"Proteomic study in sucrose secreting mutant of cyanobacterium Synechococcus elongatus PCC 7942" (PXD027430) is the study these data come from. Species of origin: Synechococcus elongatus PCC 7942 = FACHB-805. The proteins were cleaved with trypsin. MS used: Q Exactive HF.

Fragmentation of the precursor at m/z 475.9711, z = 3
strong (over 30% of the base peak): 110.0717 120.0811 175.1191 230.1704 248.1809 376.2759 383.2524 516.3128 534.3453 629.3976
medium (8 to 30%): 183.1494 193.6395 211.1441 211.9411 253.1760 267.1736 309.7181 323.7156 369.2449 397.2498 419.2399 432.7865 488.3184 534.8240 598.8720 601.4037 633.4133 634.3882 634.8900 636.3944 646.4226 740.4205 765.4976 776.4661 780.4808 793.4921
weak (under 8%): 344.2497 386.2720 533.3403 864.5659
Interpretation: [+229.1629]-RFLFVGTK[+229.1629] (firm)
Chemical formula: C63[13C]8H114N14[15N]2O14 | Monoisotopic mass: 1424.8910 Da | Backbone bonds with an ion: 6 of 7 | Order not shown by the fragments: G6-T7
Peaks accounted for:
ion	m/z
imm(F)	120.0811
y3	534.3453
tag ion	230.1704
b3-NH3	629.3976
b2-NH3	516.3128
y1	376.2759
b4-NH3	776.4661
y4	633.4133
b4²⁺	397.2498
b1²⁺	193.6395
b4	793.4921
b3²⁺	323.7156
a4	765.4976
b3	646.4226
b2²⁺	267.1736
y5	780.4808
b1	386.2720
b2	533.3403